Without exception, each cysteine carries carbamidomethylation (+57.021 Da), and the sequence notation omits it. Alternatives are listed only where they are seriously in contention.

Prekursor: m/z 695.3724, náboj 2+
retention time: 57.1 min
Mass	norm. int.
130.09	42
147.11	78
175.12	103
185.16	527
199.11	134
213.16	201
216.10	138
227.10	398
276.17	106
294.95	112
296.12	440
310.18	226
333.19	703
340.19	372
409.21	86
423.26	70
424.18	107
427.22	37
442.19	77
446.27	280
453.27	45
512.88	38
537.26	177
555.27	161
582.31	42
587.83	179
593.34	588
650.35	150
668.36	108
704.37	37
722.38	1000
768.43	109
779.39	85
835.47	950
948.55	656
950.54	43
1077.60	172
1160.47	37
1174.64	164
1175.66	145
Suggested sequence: AGSPELLEFLGTR (firm)
Molecular formula: C62H100N16O20
Calculated monoisotopic mass: 1388.7300 Da
Mass error: +0.2 ppm
Explained intensity: 76%
Protein: HCLS1-binding protein 3 (HS1BP3, Q53T59)
Residues whose order the peaks leave open: A1-S3
Identified fragments: 175.12 = y1, 276.17 = y2, 333.19 = y3, 446.27 = y4, 593.34 = y5, 722.38 = y6, 835.47 = y7, 948.55 = y8, 1077.60 = y9, 1174.64 = y10, 587.83 = y10++, 216.10 = b3, 442.19 = b5, 555.27 = b6, 668.36 = b7, 704.37 = y6-H2O, 424.18 = b5-H2O, 537.26 = b6-H2O, 650.35 = b7-H2O, 779.39 = b8-H2O, 199.11 = int PE-CO, 227.10 = int PE, 340.19 = int PEL, 427.22 = int SPEL, 453.27 = int PELL, 582.31 = int PELLE

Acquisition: Taxon: Homo sapiens. Precursor fragmentation: HCD.